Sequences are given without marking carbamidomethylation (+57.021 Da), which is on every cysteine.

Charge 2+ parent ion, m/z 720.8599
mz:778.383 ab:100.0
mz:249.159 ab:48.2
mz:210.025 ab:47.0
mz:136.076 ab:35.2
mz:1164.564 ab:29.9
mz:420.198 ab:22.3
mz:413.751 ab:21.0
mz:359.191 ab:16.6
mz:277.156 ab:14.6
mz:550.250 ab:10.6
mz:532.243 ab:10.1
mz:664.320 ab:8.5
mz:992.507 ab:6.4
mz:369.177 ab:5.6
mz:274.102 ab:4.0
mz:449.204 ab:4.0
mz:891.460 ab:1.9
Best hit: IYGDTIPGHQPDK
P(correct): 0.99
Molecular formula: C64H97N17O21
Monoisotopic mass: 1439.7045 Da
Mass error: +0.5 ppm
Bond coverage: 6 of 12
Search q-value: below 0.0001
Taxon: Pseudomonas putida
Observed mass: 1439.705 Da
Labelled peaks:
  359.19 y3
  778.38 y7
  891.46 y8
  992.51 y9
  1164.56 y11
  664.32 y12++
  277.16 b2
  449.20 b4
  550.25 b5
  532.24 b5-H2O
  249.16 a2
  274.10 internal-GDT
  420.20 internal-PGHQ
  136.08 Imm-Y

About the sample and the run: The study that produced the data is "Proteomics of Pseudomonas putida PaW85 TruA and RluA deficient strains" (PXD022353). organism=Pseudomonas putida KT2440. Sample conditions: strain: PaW85 (KT2440 isogenic); material: whole cells; genotype: truA deletion; medium: M9 glucose + casamino acids; time: mid-log phase. Digestion: trypsin. MS used: LTQ Orbitrap XL.